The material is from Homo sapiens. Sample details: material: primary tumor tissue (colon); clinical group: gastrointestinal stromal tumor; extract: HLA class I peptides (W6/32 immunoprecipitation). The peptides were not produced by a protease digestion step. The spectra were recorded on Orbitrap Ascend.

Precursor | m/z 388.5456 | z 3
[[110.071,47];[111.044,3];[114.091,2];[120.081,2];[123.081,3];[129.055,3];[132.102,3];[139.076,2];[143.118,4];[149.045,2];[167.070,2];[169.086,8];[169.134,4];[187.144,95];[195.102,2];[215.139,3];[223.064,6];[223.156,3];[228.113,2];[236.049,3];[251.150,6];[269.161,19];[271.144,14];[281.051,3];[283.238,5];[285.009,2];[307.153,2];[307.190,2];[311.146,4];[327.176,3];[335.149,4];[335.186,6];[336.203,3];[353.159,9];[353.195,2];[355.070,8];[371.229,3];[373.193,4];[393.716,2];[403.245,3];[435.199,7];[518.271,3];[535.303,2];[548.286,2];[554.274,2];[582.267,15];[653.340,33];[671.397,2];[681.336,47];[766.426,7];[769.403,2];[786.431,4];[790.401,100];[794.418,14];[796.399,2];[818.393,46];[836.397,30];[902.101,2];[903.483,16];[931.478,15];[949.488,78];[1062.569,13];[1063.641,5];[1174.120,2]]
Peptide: TIYDRFVHL (confidence 0.99)
Formula: C55H82N14O14
Intensity explained: 44%
Cleavages seen: 7 of 8
From protein: Zinc finger protein 638 (ZNF638, Q14966)
Protein positions: 1005-1013
Species: Homo sapiens
Precursor neutral mass: 1162.615 Da
Residues whose order the peaks leave open: R5-F6
Fragment ions:
110.071 immonium H
114.091 y1-H2O
120.081 immonium F
132.102 y1
187.144 a2
215.139 b2
251.150 y2-H2O
269.161 y2
336.203 y5^2+
393.716 y6^2+
403.245 RFV internal
435.199 YDR internal
518.271 DRFV internal
548.286 IYDR internal
582.267 YDRF internal
671.397 y5
769.403 y6-NH3
786.431 y6
796.399 b6
931.478 y7-H2O
949.488 y7
1062.569 y8